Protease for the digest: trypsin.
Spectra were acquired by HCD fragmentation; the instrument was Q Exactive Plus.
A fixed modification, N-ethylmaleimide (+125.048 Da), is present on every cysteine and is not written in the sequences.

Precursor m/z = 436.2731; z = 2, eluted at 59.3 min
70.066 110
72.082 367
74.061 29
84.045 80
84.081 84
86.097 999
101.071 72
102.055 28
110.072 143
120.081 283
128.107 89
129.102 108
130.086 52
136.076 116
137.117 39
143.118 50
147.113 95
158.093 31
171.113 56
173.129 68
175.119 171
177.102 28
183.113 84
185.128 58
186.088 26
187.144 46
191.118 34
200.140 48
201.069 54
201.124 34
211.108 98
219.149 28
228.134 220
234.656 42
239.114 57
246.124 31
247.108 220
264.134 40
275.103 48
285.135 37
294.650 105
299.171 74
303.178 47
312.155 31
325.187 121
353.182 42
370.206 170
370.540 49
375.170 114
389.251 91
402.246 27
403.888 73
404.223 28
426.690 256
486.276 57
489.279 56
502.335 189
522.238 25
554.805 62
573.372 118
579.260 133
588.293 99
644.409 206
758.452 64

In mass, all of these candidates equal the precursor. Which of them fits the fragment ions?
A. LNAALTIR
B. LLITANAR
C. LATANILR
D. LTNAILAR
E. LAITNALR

A, sequence LNAALTIR.

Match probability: 0.99
Fragment ions:
* 74.061 = T immonium
* 86.097 = L/I immonium
* 158.093 = y1-NH3
* 175.119 = y1
* 200.140 = a2
* 211.108 = b2-NH3
* 228.134 = b2
* 299.171 = b3
* 353.182 = b4-NH3
* 370.206 = b4
* 389.251 = y3
* 502.335 = y4
* 573.372 = y5
* 644.409 = y6
* 758.452 = y7